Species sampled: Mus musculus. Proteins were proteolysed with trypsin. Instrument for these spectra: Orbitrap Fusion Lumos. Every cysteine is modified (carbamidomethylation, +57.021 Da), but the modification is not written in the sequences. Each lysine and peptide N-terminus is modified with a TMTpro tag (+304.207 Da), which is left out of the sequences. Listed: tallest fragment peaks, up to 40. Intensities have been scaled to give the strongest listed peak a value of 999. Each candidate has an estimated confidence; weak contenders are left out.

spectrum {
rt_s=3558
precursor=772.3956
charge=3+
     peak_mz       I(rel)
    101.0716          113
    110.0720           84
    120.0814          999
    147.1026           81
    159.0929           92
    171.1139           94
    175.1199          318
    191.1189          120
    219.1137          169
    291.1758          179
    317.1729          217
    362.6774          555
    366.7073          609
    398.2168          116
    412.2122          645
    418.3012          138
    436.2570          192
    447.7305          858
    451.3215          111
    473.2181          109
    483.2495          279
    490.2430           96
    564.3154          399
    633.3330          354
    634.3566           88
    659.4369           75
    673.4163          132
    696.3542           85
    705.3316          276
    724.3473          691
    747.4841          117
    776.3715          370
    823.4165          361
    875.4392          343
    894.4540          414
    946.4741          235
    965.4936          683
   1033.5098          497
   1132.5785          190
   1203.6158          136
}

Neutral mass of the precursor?
The expression (m/z − 1.00728) × 3 evaluates to 2314.165 Da.

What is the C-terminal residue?
It is arginine (R).

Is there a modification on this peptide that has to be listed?
None.

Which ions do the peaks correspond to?
y1 +R at 175.1199, y3 +WE at 490.2430, y5 +SQ at 705.3316, y6 +A at 776.3715, y7 +V at 875.4392, y8 +A at 946.4741, y9 +S at 1033.5098, y10 +V at 1132.5785, y11 +A at 1203.6158, b1 +M at 436.2570, b2 +Q at 564.3154, b3 +C at 724.3473, b4 +V at 823.4165, b5 +A at 894.4540, b6 +A at 965.4936, y3-NH3 at 473.2181, a3 at 696.3542, int(VA) at 171.1139, int(AF-CO) at 191.1189, int(AF) at 219.1137, imm Q at 101.0716, imm F at 120.0814, imm W at 159.0929

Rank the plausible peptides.
MQCVAAFAVSAVASQWER
Posterior probability: 0.99

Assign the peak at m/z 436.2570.
The signal at m/z 436.2570 corresponds to b1, namely the first residue (M), charge 1+.